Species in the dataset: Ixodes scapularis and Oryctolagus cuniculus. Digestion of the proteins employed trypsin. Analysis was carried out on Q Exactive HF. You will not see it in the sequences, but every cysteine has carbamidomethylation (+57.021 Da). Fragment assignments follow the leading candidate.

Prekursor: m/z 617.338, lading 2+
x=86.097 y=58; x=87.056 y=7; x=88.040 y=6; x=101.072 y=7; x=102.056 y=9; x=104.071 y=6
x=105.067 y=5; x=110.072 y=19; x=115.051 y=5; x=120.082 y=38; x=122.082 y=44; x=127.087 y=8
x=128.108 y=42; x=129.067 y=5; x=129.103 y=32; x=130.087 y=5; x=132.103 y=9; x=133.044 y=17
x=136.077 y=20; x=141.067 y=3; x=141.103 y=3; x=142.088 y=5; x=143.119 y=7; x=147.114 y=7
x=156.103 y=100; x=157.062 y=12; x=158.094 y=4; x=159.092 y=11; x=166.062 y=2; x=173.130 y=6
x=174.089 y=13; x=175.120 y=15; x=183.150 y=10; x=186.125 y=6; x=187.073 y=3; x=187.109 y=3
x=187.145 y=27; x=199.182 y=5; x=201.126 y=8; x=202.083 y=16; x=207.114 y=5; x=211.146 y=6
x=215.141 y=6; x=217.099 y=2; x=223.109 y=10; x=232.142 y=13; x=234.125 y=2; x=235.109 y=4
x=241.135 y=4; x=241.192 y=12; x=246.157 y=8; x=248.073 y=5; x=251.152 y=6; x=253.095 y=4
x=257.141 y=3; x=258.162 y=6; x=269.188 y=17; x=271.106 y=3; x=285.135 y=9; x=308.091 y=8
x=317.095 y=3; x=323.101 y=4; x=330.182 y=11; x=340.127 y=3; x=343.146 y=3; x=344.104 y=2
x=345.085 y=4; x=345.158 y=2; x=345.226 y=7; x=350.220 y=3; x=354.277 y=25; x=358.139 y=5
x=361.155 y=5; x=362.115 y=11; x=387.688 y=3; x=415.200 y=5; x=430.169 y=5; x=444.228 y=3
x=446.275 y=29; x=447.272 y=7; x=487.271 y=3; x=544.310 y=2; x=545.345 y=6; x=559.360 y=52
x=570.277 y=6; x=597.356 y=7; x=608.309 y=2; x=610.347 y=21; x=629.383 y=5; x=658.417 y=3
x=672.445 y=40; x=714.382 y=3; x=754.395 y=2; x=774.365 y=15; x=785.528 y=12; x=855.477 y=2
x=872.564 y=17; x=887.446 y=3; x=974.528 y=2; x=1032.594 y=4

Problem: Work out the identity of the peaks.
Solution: imm L/I = 86.097 | a1+ = 87.056 | imm C(cam) = 133.044 | y1-NH3+ = 158.094 | a2+ = 174.089 | y1+ = 175.120 | b2+ = 202.083 | y2+ = 232.142 | internal-CSL-H2O = 343.146 | b3-H2O+ = 344.104 | b3-NH3+ = 345.085 | y3+ = 345.226 | internal-CSL = 361.155 | b3+ = 362.115 | y4+ = 446.275 | y5+ = 559.360 | y6+ = 672.445 | y7+ = 785.528 | y8+ = 872.564 | y9+ = 1032.594

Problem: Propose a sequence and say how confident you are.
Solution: NSCSLIITLGR
Certainty: confident, 99%
Competing matches: none in contention
Probable co-eluting peptide: IHVFQELKPASIPWGK [z=3] - y1+ = 147.114 | b2+ = 251.152 | b3+ = 350.220 | y4+ = 487.271 | b6+ = 754.395 | y8+ = 855.477